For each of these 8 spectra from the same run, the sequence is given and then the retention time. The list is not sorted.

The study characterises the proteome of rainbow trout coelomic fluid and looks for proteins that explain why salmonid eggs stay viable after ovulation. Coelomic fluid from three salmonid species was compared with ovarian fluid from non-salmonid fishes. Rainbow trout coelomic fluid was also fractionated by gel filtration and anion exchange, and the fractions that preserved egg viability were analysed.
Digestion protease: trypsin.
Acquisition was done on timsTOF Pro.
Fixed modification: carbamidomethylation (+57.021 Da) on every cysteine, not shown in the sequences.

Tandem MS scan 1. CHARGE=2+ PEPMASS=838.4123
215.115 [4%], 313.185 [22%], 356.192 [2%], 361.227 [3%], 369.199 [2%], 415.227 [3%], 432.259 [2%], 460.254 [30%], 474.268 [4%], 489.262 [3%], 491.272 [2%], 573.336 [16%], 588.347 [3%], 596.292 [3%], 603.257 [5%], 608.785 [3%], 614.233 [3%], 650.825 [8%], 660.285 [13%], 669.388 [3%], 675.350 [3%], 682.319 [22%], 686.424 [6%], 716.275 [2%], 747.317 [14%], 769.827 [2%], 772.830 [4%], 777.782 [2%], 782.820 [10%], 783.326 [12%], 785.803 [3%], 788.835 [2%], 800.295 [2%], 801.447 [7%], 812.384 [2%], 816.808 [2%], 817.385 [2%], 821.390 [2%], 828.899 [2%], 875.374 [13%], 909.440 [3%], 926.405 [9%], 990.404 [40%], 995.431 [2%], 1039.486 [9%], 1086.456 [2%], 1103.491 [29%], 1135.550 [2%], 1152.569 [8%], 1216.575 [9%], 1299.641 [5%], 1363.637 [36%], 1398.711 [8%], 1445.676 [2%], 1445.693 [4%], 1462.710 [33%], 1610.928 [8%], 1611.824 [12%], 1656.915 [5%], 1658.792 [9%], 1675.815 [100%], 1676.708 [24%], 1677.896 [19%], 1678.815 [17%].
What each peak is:
m/z 369.199: y3
m/z 603.257: y5
m/z 660.285: y6
m/z 747.317: y7
m/z 875.374: y8
m/z 990.404: y9
m/z 1103.491: y10
m/z 1216.575: y11
m/z 608.785: y11++
m/z 1363.637: y12
m/z 682.319: y12++
m/z 1462.710: y13
m/z 313.185: b3
m/z 460.254: b4
m/z 573.336: b5
m/z 686.424: b6
m/z 801.447: b7
m/z 215.115: y2-NH3
m/z 596.292: y6-CH4SO
m/z 926.405: y9-CH4SO
m/z 1039.486: y10-CH4SO
m/z 1086.456: y10-NH3
m/z 1152.569: y11-CH4SO
m/z 1299.641: y12-CH4SO
m/z 1398.711: y13-CH4SO
m/z 1445.676: y13-NH3
m/z 669.388: b6-NH3
m/z 432.259: a4
m/z 1675.815: p
Call: NVVFIIDQSGSM[Oxidation]HGR, 99%
Retention time: 44.3 min

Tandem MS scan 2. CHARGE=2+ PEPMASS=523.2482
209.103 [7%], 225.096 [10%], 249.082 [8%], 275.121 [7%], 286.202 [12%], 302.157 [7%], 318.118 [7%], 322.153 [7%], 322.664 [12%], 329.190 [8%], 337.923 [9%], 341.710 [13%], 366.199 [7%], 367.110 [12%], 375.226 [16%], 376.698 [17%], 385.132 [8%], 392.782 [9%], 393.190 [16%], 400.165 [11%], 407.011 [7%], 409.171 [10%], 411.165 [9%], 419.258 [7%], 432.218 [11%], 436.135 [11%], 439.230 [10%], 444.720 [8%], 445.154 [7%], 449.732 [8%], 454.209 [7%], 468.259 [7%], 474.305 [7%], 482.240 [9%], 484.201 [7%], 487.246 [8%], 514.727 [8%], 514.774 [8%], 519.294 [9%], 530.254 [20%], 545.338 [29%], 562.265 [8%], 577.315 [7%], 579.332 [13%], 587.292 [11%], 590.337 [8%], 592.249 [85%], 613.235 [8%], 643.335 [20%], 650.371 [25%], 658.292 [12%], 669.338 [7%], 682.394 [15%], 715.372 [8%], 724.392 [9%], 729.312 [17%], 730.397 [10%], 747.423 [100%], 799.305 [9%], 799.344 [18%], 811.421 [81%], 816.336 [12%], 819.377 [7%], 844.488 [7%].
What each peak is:
m/z 322.153: y2
m/z 393.190: y3
m/z 530.254: y4
m/z 643.335: y5
m/z 811.421: y7
m/z 449.732: y8++
m/z 329.190: y3-CH4SO
m/z 579.332: y5-CH4SO
m/z 650.371: y6-CH4SO
m/z 747.423: y7-CH4SO
m/z 514.727: p-NH3++
Call: M[Oxidation]SPAIHAM[Oxidation]R, 99%
Retention time: 1.2 min

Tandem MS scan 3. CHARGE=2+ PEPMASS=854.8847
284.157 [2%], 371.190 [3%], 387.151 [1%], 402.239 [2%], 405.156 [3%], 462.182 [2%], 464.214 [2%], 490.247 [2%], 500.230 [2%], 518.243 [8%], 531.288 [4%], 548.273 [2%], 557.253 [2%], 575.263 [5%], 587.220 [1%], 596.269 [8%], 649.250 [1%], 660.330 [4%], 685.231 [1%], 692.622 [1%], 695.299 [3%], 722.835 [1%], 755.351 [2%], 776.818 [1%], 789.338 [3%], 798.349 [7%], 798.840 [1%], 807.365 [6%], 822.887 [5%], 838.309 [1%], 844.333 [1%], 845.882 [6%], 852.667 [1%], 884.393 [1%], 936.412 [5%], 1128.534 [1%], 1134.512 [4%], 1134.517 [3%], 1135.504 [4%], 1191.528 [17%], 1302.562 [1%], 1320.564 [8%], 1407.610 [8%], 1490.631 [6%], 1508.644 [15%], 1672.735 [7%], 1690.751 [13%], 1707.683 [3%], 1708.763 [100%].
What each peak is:
m/z 402.239: y3
m/z 531.288: y4
m/z 660.330: y5
m/z 807.365: y6
m/z 936.412: y7
m/z 1134.512: y9
m/z 1191.528: y10
m/z 596.269: y10++
m/z 1320.564: y11
m/z 1407.610: y12
m/z 1508.644: y13
m/z 798.349: y14++
m/z 518.243: b5
m/z 575.263: b6
m/z 1302.562: y11-H2O
m/z 695.299: y12-H2O++
m/z 1490.631: y13-H2O
m/z 789.338: y14-H2O++
m/z 284.157: b3-H2O
m/z 371.190: b4-H2O
m/z 500.230: b5-H2O
m/z 557.253: b6-H2O
m/z 755.351: b8-H2O
m/z 884.393: b9-H2O
m/z 490.247: a5
m/z 822.887: p-CH4SO++
m/z 845.882: p-H2O++
m/z 1708.763: p
Call: ISTSEGPTEM[Oxidation]EENLR, 99%
Retention time: 30.2 min

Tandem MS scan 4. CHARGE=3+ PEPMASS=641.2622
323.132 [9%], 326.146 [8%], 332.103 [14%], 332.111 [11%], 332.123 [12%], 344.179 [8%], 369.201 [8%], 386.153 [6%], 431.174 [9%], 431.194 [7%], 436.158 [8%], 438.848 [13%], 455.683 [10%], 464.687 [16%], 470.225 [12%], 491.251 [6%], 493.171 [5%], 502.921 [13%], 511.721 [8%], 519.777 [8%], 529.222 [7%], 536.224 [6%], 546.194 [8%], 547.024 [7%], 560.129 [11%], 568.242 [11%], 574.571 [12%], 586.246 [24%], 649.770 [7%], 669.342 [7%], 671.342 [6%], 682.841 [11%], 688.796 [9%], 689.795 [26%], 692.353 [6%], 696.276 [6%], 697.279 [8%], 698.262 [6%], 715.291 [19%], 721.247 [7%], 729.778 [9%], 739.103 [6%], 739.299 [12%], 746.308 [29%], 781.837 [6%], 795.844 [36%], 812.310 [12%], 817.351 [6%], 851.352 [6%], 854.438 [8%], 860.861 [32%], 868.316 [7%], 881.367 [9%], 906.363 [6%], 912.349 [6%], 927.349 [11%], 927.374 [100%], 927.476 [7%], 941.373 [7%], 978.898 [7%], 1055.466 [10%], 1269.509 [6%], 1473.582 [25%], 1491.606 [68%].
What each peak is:
m/z 369.201: y3
m/z 529.222: y4
m/z 586.246: y5
m/z 715.291: y6
m/z 941.373: y8
m/z 688.796: y11++
m/z 1491.606: y12
m/z 746.308: y12++
m/z 795.844: y13++
m/z 332.111: b3
m/z 431.174: b4
m/z 546.194: b5
m/z 697.279: b12++
m/z 698.262: y6-NH3
m/z 1473.582: y12-H2O
m/z 851.352: y14-H2O++
Call: SDEVDCFKPEEGCGHR, 99%
Retention time: 22.6 min

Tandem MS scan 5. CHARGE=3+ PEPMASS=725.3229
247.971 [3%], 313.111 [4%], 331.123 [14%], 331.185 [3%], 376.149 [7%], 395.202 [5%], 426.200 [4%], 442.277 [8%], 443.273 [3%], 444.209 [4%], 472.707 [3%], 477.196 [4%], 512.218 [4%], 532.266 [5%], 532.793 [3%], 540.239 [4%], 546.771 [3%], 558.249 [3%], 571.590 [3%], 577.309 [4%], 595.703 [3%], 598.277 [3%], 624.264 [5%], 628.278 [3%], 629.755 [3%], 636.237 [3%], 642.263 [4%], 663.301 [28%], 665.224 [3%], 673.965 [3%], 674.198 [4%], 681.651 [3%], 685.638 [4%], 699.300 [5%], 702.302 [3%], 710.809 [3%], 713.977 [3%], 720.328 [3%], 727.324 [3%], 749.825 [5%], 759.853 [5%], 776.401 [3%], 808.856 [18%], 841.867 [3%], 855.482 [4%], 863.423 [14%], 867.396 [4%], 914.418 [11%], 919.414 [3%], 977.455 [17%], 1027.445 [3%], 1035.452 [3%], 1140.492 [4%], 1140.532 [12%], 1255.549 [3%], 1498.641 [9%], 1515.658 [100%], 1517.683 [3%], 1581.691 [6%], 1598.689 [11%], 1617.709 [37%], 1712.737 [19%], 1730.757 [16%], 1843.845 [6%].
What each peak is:
m/z 395.202: y3
m/z 532.266: y4
m/z 663.301: y5
m/z 776.401: y6
m/z 863.423: y7
m/z 977.455: y8
m/z 1140.532: y9
m/z 1255.549: y10
m/z 628.278: y10++
m/z 1515.658: y12
m/z 808.856: y13++
m/z 1730.757: y14
m/z 1843.845: y15
m/z 331.123: b3
m/z 444.209: b4
m/z 558.249: b5
m/z 919.414: b8
m/z 1498.641: y12-NH3
m/z 749.825: y12-NH3++
m/z 1598.689: y13-H2O
m/z 1712.737: y14-H2O
m/z 313.111: b3-H2O
m/z 426.200: b4-H2O
m/z 540.239: b5-H2O
m/z 642.263: b6-NH3
m/z 376.149: internal-PYD
m/z 477.196: internal-TPYD
Call: DTNLNTPYDYNSIMHYGR, 99%
Retention time: 65.6 min

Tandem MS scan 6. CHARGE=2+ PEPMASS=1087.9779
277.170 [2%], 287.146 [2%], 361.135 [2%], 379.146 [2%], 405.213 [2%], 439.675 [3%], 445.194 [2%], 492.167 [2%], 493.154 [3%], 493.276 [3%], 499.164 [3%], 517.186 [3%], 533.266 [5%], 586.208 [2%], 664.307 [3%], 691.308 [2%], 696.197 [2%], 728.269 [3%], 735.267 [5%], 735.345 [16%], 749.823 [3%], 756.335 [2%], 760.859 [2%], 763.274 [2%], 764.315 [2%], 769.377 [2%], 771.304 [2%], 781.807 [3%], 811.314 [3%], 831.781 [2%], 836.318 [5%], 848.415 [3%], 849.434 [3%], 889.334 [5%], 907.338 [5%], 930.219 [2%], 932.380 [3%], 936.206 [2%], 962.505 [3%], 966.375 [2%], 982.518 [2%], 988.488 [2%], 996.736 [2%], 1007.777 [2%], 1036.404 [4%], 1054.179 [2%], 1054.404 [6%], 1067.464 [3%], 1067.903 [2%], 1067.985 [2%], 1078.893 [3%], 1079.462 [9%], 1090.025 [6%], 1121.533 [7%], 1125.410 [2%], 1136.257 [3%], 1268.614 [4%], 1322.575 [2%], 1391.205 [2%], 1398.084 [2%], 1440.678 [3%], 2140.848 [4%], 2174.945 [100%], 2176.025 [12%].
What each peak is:
m/z 405.213: y3
m/z 533.266: y4
m/z 664.307: y5
m/z 735.345: y6
m/z 848.415: y7
m/z 1121.533: y9
m/z 1268.614: y10
m/z 1440.678: y12
m/z 517.186: b6
m/z 735.267: b8
m/z 836.318: b9
m/z 907.338: b10
m/z 1054.404: b11
m/z 586.208: b7-H2O
m/z 889.334: b10-H2O
m/z 1036.404: b11-H2O
m/z 1079.462: p-NH3++
m/z 2174.945: p
m/z 361.135: internal-SDAS
Call: GADSDASMTAFCLIAMQETR, 99%
Retention time: 82.0 min

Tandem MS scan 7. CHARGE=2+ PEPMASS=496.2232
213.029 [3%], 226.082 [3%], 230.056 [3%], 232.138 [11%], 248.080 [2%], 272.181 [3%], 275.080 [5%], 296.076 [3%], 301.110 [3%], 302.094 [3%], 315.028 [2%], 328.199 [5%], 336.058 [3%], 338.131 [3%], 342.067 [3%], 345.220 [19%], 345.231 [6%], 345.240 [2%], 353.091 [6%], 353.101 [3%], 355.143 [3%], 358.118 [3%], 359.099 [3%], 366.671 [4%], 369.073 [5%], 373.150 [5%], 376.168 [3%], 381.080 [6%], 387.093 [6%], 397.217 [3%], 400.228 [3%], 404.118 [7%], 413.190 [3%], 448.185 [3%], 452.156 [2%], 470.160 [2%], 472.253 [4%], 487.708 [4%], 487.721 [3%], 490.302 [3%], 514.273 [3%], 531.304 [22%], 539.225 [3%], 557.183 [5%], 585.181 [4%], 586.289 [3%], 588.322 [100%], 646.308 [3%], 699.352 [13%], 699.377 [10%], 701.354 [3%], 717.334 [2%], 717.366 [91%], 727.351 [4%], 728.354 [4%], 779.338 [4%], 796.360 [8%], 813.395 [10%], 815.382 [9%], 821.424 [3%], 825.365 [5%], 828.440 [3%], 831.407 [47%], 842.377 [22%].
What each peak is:
m/z 232.138: y2
m/z 345.220: y3
m/z 531.304: y4
m/z 588.322: y5
m/z 717.366: y6
m/z 831.407: y7
m/z 275.080: b2
m/z 404.118: b3
m/z 328.199: y3-NH3
m/z 514.273: y4-NH3
m/z 699.352: y6-H2O
m/z 813.395: y7-H2O
m/z 387.093: b3-NH3
m/z 487.708: p-NH3++
m/z 373.150: internal-EGW
Call: CNEGWLGR, 99%
Retention time: 25.8 min

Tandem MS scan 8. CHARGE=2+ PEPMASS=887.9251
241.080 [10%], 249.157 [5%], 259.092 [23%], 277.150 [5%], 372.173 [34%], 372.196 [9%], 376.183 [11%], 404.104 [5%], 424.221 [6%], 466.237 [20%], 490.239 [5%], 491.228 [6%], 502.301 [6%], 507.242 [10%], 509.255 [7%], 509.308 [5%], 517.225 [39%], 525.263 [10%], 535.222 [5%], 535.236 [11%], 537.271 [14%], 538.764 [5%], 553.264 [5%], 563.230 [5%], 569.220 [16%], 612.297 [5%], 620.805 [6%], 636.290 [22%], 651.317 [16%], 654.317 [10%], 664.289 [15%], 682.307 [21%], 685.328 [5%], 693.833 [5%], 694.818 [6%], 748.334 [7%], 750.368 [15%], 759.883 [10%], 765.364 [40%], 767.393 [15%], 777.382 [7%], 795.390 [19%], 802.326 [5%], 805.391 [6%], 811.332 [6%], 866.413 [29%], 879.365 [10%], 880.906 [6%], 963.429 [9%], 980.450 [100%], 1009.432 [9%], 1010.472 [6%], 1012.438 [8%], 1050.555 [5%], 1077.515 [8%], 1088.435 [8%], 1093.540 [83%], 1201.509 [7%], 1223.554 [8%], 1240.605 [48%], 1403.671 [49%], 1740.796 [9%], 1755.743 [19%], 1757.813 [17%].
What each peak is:
m/z 466.237: y4
m/z 537.271: y5
m/z 651.317: y6
m/z 765.364: y7
m/z 866.413: y8
m/z 980.450: y9
m/z 1093.540: y10
m/z 1240.605: y11
m/z 620.805: y11++
m/z 1403.671: y12
m/z 259.092: b2
m/z 372.173: b3
m/z 535.236: b4
m/z 682.307: b5
m/z 795.390: b6
m/z 1010.472: b8
m/z 748.334: y7-NH3
m/z 963.429: y9-NH3
m/z 538.764: y10-NH3++
m/z 612.297: y11-NH3++
m/z 693.833: y12-NH3++
m/z 750.368: y13-NH3++
m/z 241.080: b2-H2O
m/z 517.225: b4-H2O
m/z 664.289: b5-H2O
m/z 777.382: b6-H2O
m/z 507.242: a4
m/z 767.393: a6
m/z 424.221: internal-IYF
m/z 553.264: internal-EIYF
Call: EEIYFLNTNNAFSGR, 99%
Retention time: 72.5 min